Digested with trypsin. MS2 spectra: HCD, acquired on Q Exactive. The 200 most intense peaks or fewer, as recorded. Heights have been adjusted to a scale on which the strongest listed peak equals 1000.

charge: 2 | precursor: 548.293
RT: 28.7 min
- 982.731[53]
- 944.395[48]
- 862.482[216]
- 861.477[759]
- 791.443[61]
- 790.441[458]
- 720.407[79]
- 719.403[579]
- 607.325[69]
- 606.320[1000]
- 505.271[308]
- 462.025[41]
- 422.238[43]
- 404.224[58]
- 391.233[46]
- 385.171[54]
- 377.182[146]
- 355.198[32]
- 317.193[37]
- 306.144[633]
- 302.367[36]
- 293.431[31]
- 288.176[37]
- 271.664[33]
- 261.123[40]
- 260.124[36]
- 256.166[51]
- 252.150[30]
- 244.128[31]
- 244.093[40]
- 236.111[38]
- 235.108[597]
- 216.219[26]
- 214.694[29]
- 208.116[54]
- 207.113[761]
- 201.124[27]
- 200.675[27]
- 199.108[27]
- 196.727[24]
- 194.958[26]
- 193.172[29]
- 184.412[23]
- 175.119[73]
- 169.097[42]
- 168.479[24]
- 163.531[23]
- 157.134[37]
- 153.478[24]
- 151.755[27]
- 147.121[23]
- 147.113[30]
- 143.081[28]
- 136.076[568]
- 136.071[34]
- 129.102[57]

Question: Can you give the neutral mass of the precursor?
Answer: 1094.571 Da, from (m/z − 1.00728) × 2.

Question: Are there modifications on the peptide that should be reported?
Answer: No modification to report.

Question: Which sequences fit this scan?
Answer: AYAALTTSAAR [99%]

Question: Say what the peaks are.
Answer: Imm-Y at 136.076 | internal AA at 143.081 | y(1) at 175.119 | a(2) at 207.113 | a(2) M+1 at 208.116 | b(2) at 235.108 | b(2) M+1 at 236.111 | internal AAL at 256.166 | internal TSA at 260.124 | b(3) at 306.144 | y(3) at 317.193 | b(4) at 377.182 | y(4) at 404.224 | y(9)-H2O++ at 422.238 | y(5) at 505.271 | y(6) at 606.320 | y(6) M+1 at 607.325 | y(7) at 719.403 | y(7) M+1 at 720.407 | y(8) at 790.441 | y(8) M+1 at 791.443 | y(9) at 861.477 | y(9) M+1 at 862.482

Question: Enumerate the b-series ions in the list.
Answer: b2, b3 and b4.

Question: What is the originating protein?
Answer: Dihydroxy-acid dehydratase (ilvD, A0A2K8U7H3), residues 597 to 607.